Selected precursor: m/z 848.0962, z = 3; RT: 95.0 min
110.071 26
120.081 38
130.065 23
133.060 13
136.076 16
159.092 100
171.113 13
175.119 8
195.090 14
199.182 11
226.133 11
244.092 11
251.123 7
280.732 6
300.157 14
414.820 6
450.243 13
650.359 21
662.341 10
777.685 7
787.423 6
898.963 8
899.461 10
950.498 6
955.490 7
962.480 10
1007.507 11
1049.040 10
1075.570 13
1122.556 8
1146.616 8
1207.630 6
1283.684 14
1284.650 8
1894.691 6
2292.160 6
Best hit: LGEFWLGNDNIHALTAQGTSELR
Confidence in the match: 90%
Modifications: none; Precursor error: +2.2 ppm; Matched intensity: 55%; Cleavages seen: 10 of 22; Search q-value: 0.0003; Precursor neutral mass: 2541.267 Da; Order not fixed by the main ion series: L1-G2, F4-W5, G7-I11, T15-Q17, G18-L22
Annotation:
159.092,W immonium
120.081,F immonium
110.071,H immonium
1283.684,y12
300.157,b3
171.113,b2
1075.570,y10
899.461,y17^2 13C
962.480,y9
662.341,y6
175.119,y1
1146.616,y11
898.963,y17^2
955.490,y18^2

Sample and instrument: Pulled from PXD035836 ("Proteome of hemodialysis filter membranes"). The sample comes from Homo sapiens. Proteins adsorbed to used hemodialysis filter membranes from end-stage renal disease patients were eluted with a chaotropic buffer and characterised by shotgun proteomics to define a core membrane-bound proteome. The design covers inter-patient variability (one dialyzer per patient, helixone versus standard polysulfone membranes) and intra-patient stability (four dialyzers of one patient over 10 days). Conditions of this sample: material: hemodialysis membrane eluate; clinical group: end stage renal disease; treatment: hemodialysis; extract: chaotropic buffer elution; time: day 9; method: Orbitrap Exploris 480 with FAIMS. Cleaved with trypsin. Fragmentation = HCD.